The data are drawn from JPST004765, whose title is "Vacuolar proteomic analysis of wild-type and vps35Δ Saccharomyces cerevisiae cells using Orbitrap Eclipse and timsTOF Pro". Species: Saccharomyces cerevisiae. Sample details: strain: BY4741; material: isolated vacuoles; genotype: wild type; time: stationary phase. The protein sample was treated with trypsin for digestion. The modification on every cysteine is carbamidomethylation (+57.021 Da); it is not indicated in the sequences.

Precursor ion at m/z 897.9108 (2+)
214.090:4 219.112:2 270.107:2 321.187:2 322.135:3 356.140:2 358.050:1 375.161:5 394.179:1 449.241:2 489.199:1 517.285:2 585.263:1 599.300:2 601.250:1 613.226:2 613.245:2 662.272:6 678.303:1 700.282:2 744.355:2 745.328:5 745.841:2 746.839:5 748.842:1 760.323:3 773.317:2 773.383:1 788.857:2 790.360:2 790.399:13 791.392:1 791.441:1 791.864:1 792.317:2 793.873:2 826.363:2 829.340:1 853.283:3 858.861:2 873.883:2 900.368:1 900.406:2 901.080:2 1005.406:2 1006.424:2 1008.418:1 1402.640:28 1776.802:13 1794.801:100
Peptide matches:
#1 FASSPGDEDVPGESVSSK: 90%
Elemental formula: C75H115N19O32
Matched intensity: 67%
Bonds covered: 5 of 17
Protein: Killer toxin-resistance protein 5 (KRE5, P22023)
Protein positions: 1334-1351
Protein's organism: Saccharomyces cerevisiae
Residues whose order the peaks leave open: F1-A2, P5-D7, E8-V10, P11-K18
Ion assignments:
1794.801,prec
1402.640,y14
790.399,y8
662.272,b7
745.328,y15^2
375.161,b4-H2O
773.317,b8-H2O
788.857,y16^2
270.107,internal PGD
219.112,b2
1005.406,b10
613.245,internal PGDEDV
773.383,y8-NH3